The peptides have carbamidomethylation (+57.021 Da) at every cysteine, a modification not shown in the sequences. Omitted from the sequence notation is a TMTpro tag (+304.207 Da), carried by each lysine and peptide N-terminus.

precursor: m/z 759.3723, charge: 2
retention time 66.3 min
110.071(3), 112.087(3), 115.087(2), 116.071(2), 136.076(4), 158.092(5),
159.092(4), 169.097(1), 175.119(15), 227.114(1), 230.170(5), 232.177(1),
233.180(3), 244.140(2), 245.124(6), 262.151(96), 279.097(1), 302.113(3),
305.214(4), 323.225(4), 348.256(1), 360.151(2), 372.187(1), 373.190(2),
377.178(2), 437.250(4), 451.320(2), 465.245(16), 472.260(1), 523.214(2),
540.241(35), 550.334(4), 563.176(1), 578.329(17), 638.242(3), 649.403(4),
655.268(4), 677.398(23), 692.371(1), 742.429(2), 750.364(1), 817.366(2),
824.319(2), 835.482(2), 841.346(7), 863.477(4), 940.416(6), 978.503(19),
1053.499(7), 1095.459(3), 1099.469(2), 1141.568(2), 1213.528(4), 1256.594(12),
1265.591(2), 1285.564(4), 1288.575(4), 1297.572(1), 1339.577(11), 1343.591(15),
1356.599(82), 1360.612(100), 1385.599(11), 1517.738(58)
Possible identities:
1. CLVWDYDSR 0.99
PTMs: only the fixed ones
Elemental formula: C61[13C]7H101N15[15N]2O20S
Calculated mass: 1516.7305 Da
Mass error: -0.3 ppm
Cleavages seen: 8 of 8
Protein: Copine-7 (Cpne7, H1UBN0)
Peak annotations: [(112.087, "imm. R-NH3"), (136.076, "imm. Y"), (158.092, "y1-NH3"), (159.092, "imm. W"), (175.119, "y1"), (244.140, "y2-H2O"), (245.124, "y2-NH3"), (262.151, "y2"), (279.097, "internal-DY"), (302.113, "internal-WD"), (305.214, "intact tag"), (360.151, "y3-NH3"), (377.178, "y3"), (437.250, "a1"), (465.245, "b1"), (523.214, "y4-NH3"), (540.241, "y4"), (550.334, "a2"), (578.329, "b2"), (638.242, "y5-NH3"), (649.403, "a3"), (655.268, "y5"), (677.398, "b3"), (750.364, "precursor-H2O^2"), (824.319, "y6-NH3"), (835.482, "a4"), (841.346, "y6"), (863.477, "b4"), (940.416, "y7"), (978.503, "b5"), (1053.499, "y8"), (1141.568, "b6"), (1256.594, "b7"), (1517.738, "precursor")]

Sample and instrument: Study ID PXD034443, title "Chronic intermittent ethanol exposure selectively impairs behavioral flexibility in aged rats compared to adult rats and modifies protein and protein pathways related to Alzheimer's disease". Sample species: Rattus norvegicus. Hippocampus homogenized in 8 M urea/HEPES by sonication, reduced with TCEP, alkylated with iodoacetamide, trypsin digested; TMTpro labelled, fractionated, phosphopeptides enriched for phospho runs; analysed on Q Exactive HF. Sample details: material: hippocampus; time: aged (70 weeks old at start); tmt mix: ethanol gavage and water gavage rats; fraction: 3. Proteins were digested with trypsin. Instrument used: Q Exactive HF.